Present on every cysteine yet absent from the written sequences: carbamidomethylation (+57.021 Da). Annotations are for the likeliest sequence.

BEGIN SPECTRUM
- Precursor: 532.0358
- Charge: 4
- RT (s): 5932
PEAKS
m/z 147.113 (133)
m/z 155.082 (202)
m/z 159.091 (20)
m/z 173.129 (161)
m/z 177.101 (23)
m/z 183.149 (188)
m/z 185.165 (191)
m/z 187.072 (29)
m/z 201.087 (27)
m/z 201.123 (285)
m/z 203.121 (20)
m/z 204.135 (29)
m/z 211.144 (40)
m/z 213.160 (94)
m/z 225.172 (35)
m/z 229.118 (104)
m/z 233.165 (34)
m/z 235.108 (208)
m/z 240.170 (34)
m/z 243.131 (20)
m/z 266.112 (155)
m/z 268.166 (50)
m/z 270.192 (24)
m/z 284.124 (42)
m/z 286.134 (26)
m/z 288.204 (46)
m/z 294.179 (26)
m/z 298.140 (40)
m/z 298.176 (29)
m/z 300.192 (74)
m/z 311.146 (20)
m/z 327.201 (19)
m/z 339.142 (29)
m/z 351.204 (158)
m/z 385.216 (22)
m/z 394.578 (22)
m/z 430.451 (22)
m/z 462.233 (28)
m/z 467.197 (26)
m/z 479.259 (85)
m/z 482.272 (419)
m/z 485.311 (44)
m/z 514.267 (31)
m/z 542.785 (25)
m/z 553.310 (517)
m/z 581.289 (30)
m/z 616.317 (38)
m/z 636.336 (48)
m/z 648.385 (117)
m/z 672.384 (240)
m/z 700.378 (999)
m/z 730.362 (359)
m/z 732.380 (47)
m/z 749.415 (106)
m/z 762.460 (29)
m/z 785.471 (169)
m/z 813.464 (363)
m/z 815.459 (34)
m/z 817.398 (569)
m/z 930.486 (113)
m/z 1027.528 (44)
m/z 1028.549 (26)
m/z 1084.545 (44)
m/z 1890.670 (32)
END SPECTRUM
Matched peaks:
147.113 → y1
155.082 → internal GP
173.129 → internal LS-CO
183.149 → internal IP-CO
185.165 → internal IV-CO
187.072 → internal DA
201.123 → internal LS
211.144 → internal IP
213.160 → internal IV
229.118 → internal VE
268.166 → internal GPL
270.192 → b2
284.124 → internal PDA
294.179 → y2
298.176 → internal PLS
339.142 → internal SGGH
351.204 → y3
462.233 → y4-NH3
479.259 → y4
482.272 → b4
514.267 → y10²⁺
542.785 → y11²⁺
553.310 → b5
616.317 → y5
672.384 → a6
700.378 → b6
730.362 → y7
785.471 → a7
813.464 → b7
817.398 → y8
930.486 → y9
1027.528 → y10
1084.545 → y11
What it could be:
1. RIPDAFIVEGPLSGGHQGFK - 0.99
PTMs: none
Precursor error: +1.2 ppm
Order taken from the database: R1-I2, P3-D4, V8-E9

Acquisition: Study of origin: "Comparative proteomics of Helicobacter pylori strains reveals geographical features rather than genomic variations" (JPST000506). Recorded for this sample: organism: Helicobacter pylori. Proteins were cut into peptides with trypsin.